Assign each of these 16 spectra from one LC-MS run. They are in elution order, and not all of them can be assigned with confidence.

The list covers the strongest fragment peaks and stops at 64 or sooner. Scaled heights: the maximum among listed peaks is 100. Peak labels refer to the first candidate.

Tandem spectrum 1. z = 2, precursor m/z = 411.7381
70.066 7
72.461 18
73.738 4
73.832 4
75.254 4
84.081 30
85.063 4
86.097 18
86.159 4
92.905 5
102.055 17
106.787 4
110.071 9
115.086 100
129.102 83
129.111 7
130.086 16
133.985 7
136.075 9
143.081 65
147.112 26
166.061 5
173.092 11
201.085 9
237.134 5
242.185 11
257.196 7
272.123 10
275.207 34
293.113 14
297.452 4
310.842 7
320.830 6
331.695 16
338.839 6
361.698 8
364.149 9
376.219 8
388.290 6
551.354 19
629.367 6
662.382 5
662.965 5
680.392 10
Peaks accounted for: 147.112: y1, 275.207: y2, 388.290: y3, 551.354: y4, 680.392: y5, 376.219: y6^2, 143.081: b2, 272.123: b3, 129.102: y1-18, 130.086: y1-17, 257.196: y2-18, 662.382: y5-18, 331.695: y5-18^2, 115.086: a2, 173.092: internal-AE-28, 201.085: internal-AE, 242.185: internal-IK, 293.113: internal-EY, 364.149: internal-AEY, 84.081: immonium K-17, 86.097: immonium L/I, 102.055: immonium E, 136.075: immonium Y
Rank 1: AAEYIKK
ID confidence: 0.99
Calculated monoisotopic mass: 821.4647 Da; Cleavages seen: 6 of 6; Protein: Succinate--CoA ligase [ADP-forming] subunit alpha (sucD, A0A0K2G850); Location: 218-224

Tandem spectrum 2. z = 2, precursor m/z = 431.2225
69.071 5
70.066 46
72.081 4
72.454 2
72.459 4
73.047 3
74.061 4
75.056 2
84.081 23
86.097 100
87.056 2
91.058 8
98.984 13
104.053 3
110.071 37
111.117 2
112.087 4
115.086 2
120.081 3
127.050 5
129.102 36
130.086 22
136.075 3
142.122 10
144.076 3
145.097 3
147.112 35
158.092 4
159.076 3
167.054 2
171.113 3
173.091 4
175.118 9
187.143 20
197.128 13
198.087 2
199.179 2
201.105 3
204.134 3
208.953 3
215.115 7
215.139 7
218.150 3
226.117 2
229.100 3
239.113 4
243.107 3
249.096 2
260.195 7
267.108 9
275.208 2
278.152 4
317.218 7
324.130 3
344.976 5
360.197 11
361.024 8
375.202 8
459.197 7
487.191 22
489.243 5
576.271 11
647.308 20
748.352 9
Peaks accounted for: 175.118: y1, 360.197: y4, 489.243: y5, 576.271: y6, 647.308: y7, 748.352: y8, 215.139: b2, 158.092: y1-17, 215.115: y2-17, 197.128: b2-18, 187.143: a2, 74.061: immonium T, 86.097: immonium L/I, 112.087: immonium R-17
Rank 1: ITASEGAGR
ID confidence: 0.99
Calculated monoisotopic mass: 860.4352 Da; Cleavages seen: 6 of 8; Protein: Uncharacterized protein (NITMOv2_0568, A0A0K2G824); Location: 86-94

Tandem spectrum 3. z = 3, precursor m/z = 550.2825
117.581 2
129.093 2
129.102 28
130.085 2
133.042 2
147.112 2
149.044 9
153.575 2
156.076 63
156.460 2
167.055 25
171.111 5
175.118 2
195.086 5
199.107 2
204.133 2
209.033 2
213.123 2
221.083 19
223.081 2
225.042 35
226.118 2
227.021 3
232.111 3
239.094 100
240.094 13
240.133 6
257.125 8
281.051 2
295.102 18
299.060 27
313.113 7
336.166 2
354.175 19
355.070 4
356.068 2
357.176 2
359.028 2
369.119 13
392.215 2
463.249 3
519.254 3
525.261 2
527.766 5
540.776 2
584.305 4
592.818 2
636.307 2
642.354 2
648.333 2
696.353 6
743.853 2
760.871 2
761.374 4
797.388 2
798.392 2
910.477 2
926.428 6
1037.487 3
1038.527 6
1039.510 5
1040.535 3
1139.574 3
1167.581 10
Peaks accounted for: 156.076: y1, 257.125: y2, 354.175: y3, 696.353: y12^2, 760.871: y13^2, 527.766: b9^2, 584.305: b10^2, 648.333: b11^2, 336.166: y3-18, 240.133: b2-18, 1037.487: b9-17, 519.254: b9-17^2, 357.176: internal-QDL, 761.374: y13^2 iso1
Rank 1: KETARPQQDLQPTH
ID confidence: 0.99
Calculated monoisotopic mass: 1647.8329 Da; Cleavages seen: 7 of 13; Protein: Threonine--tRNA ligase (thrS, A0A0K2G831); Location: 630-643

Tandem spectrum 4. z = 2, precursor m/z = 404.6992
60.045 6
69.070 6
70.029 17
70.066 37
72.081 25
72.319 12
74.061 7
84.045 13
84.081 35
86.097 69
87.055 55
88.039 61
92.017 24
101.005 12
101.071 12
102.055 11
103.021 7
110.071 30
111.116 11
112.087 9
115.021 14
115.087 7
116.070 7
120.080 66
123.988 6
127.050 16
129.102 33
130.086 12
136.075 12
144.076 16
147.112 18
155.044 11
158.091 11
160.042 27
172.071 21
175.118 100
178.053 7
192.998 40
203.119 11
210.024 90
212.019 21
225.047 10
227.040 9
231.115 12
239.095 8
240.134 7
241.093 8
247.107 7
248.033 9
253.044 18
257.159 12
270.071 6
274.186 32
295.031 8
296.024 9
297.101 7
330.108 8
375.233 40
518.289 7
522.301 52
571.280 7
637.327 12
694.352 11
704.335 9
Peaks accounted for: 175.118: y1, 274.186: y2, 375.233: y3, 522.301: y4, 637.327: y5, 694.352: y6, 172.071: b2, 158.091: y1-17, 257.159: y2-17, 155.044: b2-17, 270.071: b3-17, 87.055: a1, 144.076: a2, 72.081: immonium V, 74.061: immonium T, 88.039: immonium D, 112.087: immonium R-17, 120.080: immonium F
Rank 1: NGDFTVR
ID confidence: 0.99
Calculated monoisotopic mass: 807.3875 Da; Cleavages seen: 6 of 6; Protein: histidine kinase (NITMOv2_2703, A0A0K2GE31); Location: 45-51

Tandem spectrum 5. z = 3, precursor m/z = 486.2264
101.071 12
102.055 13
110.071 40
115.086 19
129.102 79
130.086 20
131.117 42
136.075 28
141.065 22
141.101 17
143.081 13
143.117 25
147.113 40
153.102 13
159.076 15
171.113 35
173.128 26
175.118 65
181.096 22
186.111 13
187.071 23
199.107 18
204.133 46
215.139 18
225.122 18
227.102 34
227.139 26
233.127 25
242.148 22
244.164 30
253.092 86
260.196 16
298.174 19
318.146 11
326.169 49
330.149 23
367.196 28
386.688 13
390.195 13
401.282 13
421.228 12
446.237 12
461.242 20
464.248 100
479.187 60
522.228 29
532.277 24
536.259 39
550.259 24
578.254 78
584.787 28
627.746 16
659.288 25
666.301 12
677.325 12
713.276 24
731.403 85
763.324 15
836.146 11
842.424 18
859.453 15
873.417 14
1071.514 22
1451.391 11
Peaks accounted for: 147.113: y1, 204.133: y2, 367.196: y3, 464.248: y4, 666.301: y6, 253.092: b2, 479.187: b4, 578.254: b5, 677.325: b6, 129.102: y1-18, 130.086: y1-17, 446.237: y4-18, 763.324: y7-17, 550.259: a5, 318.146: internal-PYG, 326.169: internal-PEV, 102.055: immonium E, 110.071: immonium H, 136.075: immonium Y
Rank 1: DHPEVVNSDPYGK
ID confidence: 0.99
Calculated monoisotopic mass: 1455.6630 Da; Cleavages seen: 9 of 12; Protein: Glycine cleavage system H protein (gcvH, A0A0K2GBJ0); Location: 84-96

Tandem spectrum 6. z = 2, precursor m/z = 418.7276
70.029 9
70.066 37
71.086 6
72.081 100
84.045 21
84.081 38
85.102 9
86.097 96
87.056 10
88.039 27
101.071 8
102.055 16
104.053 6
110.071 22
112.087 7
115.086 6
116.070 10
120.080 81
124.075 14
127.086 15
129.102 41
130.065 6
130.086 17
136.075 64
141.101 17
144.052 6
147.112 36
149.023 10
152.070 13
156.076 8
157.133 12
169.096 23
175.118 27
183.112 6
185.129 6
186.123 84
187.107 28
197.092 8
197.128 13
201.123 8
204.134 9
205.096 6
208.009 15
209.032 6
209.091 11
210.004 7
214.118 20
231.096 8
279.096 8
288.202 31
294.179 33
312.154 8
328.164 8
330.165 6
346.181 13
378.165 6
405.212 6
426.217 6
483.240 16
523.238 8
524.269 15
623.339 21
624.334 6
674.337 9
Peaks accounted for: 147.112: y1, 294.179: y2, 524.269: y4, 623.339: y5, 214.118: b2, 129.102: y1-18, 130.086: y1-17, 405.212: y3-18, 197.092: b2-17, 87.056: a1, 186.123: a2, 312.154: internal-VTE-18, 330.165: internal-VTE, 378.165: internal-TEF, 72.081: immonium V, 84.045: immonium E-18, 84.081: immonium K-17, 102.055: immonium E, 120.080: immonium F
Rank 1: NVVTEFK
ID confidence: 0.90
Calculated monoisotopic mass: 835.4440 Da; Cleavages seen: 4 of 6; Protein: Glycosyltransferase 2-like domain-containing protein (NITMOv2_3506, A0A0K2GG16); Location: 52-58

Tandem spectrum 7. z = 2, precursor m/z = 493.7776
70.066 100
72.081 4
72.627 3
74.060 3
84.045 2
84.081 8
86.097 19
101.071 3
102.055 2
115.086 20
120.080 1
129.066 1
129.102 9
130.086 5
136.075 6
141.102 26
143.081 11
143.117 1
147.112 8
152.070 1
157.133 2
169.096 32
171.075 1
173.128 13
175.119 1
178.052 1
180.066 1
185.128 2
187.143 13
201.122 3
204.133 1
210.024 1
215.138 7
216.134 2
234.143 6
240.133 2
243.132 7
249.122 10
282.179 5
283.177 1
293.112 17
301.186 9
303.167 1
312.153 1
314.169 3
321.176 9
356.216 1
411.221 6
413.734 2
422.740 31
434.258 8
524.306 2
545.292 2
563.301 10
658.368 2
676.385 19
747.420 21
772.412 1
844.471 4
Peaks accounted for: 147.112: y1, 204.133: y2, 301.186: y3, 772.412: y8, 215.138: b2, 129.102: y1-18, 130.086: y1-17, 283.177: y3-18, 74.060: a1, 187.143: a2, 70.066: immonium P, 84.045: immonium E-18, 84.081: immonium K-17, 86.097: immonium L/I, 102.055: immonium E
Rank 1: TITEAGIPGK
ID confidence: 0.90
Calculated monoisotopic mass: 985.5444 Da; Cleavages seen: 4 of 9; Protein: Bifunctional NAD(P)H-hydrate repair enzyme (nnr, A0A0K2GIS6); Location: 17-26

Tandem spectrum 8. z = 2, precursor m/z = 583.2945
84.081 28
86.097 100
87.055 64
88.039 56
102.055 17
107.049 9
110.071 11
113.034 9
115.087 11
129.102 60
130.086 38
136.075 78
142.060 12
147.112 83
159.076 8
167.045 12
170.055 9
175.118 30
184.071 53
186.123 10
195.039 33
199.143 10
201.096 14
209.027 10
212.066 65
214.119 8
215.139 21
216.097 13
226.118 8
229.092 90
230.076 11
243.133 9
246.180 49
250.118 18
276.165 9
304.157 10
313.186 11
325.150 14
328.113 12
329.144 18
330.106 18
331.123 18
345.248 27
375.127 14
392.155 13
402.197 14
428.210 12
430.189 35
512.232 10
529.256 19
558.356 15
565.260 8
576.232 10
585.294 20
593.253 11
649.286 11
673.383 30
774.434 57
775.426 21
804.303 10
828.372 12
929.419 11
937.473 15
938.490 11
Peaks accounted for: 147.112: y1, 246.180: y2, 345.248: y3, 558.356: y5, 673.383: y6, 774.434: y7, 229.092: b2, 392.155: b3, 129.102: y1-18, 130.086: y1-17, 212.066: b2-17, 375.127: b3-17, 804.303: b7-17, 87.055: a1, 201.096: a2, 186.123: internal-NV-28, 199.143: internal-VV, 214.119: internal-NV, 230.076: internal-DN, 313.186: internal-NVV, 329.144: internal-DNV, 331.123: internal-TDN, 428.210: internal-DNVV, 430.189: internal-TDNV, 84.081: immonium K-17, 88.039: immonium D, 136.075: immonium Y
Rank 1: NNYTDNVVVK
ID confidence: 0.99
Calculated monoisotopic mass: 1164.5775 Da; Cleavages seen: 7 of 9; Protein: Tll0287-like domain-containing protein (NITMOv2_1038, A0A0K2G9E0); Location: 56-65

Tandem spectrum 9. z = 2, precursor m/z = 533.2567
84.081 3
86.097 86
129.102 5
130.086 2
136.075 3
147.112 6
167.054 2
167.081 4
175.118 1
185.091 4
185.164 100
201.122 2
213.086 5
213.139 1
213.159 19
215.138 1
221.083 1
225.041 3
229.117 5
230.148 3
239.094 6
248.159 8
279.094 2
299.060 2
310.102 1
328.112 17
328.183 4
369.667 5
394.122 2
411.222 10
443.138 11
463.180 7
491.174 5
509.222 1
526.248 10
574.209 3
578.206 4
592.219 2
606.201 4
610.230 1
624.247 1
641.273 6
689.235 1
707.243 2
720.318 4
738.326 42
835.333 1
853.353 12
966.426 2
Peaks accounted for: 147.112: y1, 248.159: y2, 411.222: y3, 526.248: y4, 641.273: y5, 738.326: y6, 369.667: y6^2, 853.353: y7, 213.159: b2, 328.183: b3, 129.102: y1-18, 130.086: y1-17, 230.148: y2-18, 509.222: y4-17, 624.247: y5-17, 720.318: y6-18, 185.164: a2, 185.091: internal-DP-28, 201.122: internal-ID-28, 213.086: internal-DP, 229.117: internal-ID, 279.094: internal-DY, 328.112: internal-DPD, 394.122: internal-DDY, 443.138: internal-DPDD, 491.174: internal-PDDY, 592.219: internal-PDDYT, 84.081: immonium K-17, 86.097: immonium L/I, 136.075: immonium Y
Rank 1: VIDPDDYTK
ID confidence: 0.99
Calculated monoisotopic mass: 1064.5026 Da; Cleavages seen: 7 of 8; Protein: ATP synthase subunit beta (atpD, A0A0K2G7Z8); Location: 207-215

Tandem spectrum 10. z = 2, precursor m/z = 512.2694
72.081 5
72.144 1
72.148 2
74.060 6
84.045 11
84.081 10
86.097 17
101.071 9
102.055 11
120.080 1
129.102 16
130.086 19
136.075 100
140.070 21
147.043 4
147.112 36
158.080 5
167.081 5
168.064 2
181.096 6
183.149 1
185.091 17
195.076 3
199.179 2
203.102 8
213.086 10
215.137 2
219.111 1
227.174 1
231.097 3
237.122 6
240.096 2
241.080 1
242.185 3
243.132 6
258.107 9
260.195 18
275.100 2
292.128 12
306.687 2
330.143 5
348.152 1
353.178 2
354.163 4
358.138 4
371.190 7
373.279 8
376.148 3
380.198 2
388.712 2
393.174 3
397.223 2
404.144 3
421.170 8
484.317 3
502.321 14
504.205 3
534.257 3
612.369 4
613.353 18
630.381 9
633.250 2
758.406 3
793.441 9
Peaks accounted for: 147.112: y1, 260.195: y2, 373.279: y3, 502.321: y4, 630.381: y5, 793.441: y6, 397.223: y6^2, 231.097: b2, 129.102: y1-18, 130.086: y1-17, 242.185: y2-18, 612.369: y5-18, 613.353: y5-17, 306.687: y5-18^2, 388.712: y6-17^2, 213.086: b2-18, 376.148: b3-18, 504.205: b4-18, 633.250: b5-18, 102.055: a1, 203.102: a2, 199.179: internal-LL-28, 215.137: internal-EL-28, 227.174: internal-LL, 240.096: internal-QE-18, 243.132: internal-EL, 258.107: internal-QE, 292.128: internal-YQ, 353.178: internal-QEL-18, 371.190: internal-QEL, 393.174: internal-TYQ, 421.170: internal-YQE, 534.257: internal-YQEL, 74.060: immonium T, 84.045: immonium E-18, 84.081: immonium K-17, 86.097: immonium L/I, 101.071: immonium Q, 136.075: immonium Y
Rank 1: ETYQELLK
ID confidence: 0.99
Calculated monoisotopic mass: 1022.5284 Da; Cleavages seen: 6 of 7; Protein: ATP citrate lyase, alpha subunit (aclA, A0A0K2G940); Location: 313-320

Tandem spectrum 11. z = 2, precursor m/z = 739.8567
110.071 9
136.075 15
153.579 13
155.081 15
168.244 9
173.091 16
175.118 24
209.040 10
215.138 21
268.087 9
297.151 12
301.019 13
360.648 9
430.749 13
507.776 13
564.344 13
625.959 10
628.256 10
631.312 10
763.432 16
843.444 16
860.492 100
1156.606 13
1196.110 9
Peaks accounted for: 175.118: y1, 564.344: y4, 763.432: y6, 860.492: y7, 430.749: y7^2, 173.091: b2, 155.081: b2-18, 297.151: internal-PAQ, 136.075: immonium Y
Rank 1: ATSDDEPAQYILR
ID confidence: 0.90
Calculated monoisotopic mass: 1477.7049 Da; Cleavages seen: 5 of 12; Protein: histidine kinase (NITMOv2_0175, A0A0K2G6Q8); Location: 491-503

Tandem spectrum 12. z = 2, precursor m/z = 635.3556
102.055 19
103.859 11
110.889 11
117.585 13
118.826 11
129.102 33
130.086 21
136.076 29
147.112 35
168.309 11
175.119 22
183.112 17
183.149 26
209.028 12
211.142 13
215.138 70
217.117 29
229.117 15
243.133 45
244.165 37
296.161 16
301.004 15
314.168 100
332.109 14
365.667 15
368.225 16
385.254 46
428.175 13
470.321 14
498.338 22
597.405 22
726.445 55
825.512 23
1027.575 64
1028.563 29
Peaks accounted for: 175.119: y1, 385.254: y3, 498.338: y4, 597.405: y5, 726.445: y6, 825.512: y7, 1027.575: y9, 243.133: b2, 368.225: y3-17, 215.138: a2, 183.149: internal-IP-28, 211.142: internal-IP, 229.117: internal-VE, 332.109: internal-ESD, 102.055: immonium E
Rank 1: IESDVEVIPIR
ID confidence: 0.99
Calculated monoisotopic mass: 1268.6976 Da; Cleavages seen: 7 of 10; Protein: Alcohol dehydrogenase, NADP-dependent (adhC, A0A0K2GIJ3); Location: 311-321

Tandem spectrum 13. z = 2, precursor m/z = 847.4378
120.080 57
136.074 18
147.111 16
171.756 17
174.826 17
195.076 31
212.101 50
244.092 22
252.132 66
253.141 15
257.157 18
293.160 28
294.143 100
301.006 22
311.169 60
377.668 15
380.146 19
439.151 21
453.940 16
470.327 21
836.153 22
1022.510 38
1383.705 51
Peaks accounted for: 147.111: y1, 1383.705: y13, 212.101: b2, 311.169: b3, 195.076: b2-17, 293.160: b3-18, 294.143: b3-17
Rank 1: NPVPAEEQAAVEALQK
ID confidence: 0.60

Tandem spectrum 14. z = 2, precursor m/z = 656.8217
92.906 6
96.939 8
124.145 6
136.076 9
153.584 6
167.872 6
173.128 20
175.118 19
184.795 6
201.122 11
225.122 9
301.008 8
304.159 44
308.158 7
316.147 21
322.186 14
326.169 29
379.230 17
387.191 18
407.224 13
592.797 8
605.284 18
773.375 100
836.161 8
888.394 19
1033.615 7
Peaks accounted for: 175.118: y1, 304.159: y2, 605.284: y5, 773.375: y7, 387.191: y7^2, 888.394: y8, 225.122: b2, 326.169: b3, 308.158: b3-18, 407.224: b4-18, 173.128: internal-TV-28, 201.122: internal-TV, 316.147: internal-TVD
Rank 1: [-17.0265]-QLTVDPASVDER
ID confidence: 0.99
Calculated monoisotopic mass: 1311.6307 Da; Cleavages seen: 7 of 11; Protein: Novel STAND NTPase 5 domain-containing protein (NITMOv2_0746, A0A0K2G995); Location: 102-113

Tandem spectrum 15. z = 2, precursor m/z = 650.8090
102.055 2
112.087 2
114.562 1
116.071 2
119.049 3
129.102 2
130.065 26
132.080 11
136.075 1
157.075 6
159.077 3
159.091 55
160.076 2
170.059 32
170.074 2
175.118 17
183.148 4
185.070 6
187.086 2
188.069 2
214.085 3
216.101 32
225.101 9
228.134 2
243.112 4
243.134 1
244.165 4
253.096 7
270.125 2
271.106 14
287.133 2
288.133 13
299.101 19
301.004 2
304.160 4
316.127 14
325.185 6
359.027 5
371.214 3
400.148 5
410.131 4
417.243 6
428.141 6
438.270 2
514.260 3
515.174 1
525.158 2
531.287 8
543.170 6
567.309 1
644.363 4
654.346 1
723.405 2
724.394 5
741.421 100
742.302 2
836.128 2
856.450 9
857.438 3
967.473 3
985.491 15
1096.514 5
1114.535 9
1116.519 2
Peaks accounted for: 175.118: y1, 304.160: y2, 417.243: y3, 531.287: y4, 644.363: y5, 741.421: y6, 371.214: y6^2, 856.450: y7, 985.491: y8, 1114.535: y9, 316.127: b2, 287.133: y2-17, 514.260: y4-17, 723.405: y6-18, 724.394: y6-17, 967.473: y8-18, 1096.514: y9-18, 288.133: a2, 228.134: internal-LN, 243.134: internal-LE, 325.185: internal-PLN, 438.270: internal-PLNL, 567.309: internal-PLNLE, 102.055: immonium E, 112.087: immonium R-17, 159.091: immonium W
Rank 1: WEEDPLNLER
ID confidence: 0.99
Calculated monoisotopic mass: 1299.6095 Da; Cleavages seen: 9 of 9; Protein: CBM20 domain-containing protein (NITMOv2_3879, A0A0K2GH50); Location: 74-83

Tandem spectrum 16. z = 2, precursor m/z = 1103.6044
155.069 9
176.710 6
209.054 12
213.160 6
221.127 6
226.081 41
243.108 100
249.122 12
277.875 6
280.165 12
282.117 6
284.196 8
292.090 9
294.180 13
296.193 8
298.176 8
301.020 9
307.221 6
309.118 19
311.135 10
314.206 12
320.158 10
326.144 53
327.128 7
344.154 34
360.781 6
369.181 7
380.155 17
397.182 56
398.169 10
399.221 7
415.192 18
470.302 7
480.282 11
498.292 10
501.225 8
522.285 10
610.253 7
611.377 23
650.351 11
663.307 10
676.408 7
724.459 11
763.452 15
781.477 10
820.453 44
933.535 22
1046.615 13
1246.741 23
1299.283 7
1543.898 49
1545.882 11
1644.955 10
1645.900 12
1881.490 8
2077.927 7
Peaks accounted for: 294.180: y2, 522.285: y4, 650.351: y5, 820.453: y7, 933.535: y8, 1046.615: y9, 1246.741: y11, 1543.898: y14, 1644.955: y15, 243.108: b2, 344.154: b3, 415.192: b4, 663.307: b6, 763.452: y14-18^2, 226.081: b2-17, 326.144: b3-18, 327.128: b3-17, 397.182: b4-18, 398.169: b4-17, 221.127: internal-FT-28, 249.122: internal-FT, 280.165: internal-PTV-18, 284.196: internal-IIG, 296.193: internal-SLI-18, 298.176: internal-PTV, 314.206: internal-SLI, 320.158: internal-TAF, 399.221: internal-TPTV, 498.292: internal-PTVSL, 611.377: internal-PTVSLI
Rank 1: NQTAFTPTVSLIIGLQEVFK
ID confidence: 0.99
Calculated monoisotopic mass: 2205.2045 Da; Cleavages seen: 12 of 19; Protein: Serine-glyoxylate transaminase (sgaA, A0A0K2GGS4); Location: 234-253

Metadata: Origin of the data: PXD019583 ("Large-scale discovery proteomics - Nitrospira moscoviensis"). The origin of the sample is Nitrospira moscoviensis. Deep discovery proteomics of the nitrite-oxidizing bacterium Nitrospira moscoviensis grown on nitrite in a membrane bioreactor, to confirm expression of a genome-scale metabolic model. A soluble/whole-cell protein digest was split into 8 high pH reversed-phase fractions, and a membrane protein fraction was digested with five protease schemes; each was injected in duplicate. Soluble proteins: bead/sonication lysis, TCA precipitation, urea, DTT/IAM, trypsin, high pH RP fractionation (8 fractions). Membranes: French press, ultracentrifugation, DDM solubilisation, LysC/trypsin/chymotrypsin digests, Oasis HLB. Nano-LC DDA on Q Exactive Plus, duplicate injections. Sample conditions: run type: fraction series; strain: M-1; genome: NZ_CP011801.1; material: cells; medium: NOB mineral salts medium with nitrite; setting: membrane bioreactor, steady state; extract: soluble protein fraction, high pH reversed-phase fractionated; fraction: high pH fraction 2. Enzymatic digestion was performed using trypsin.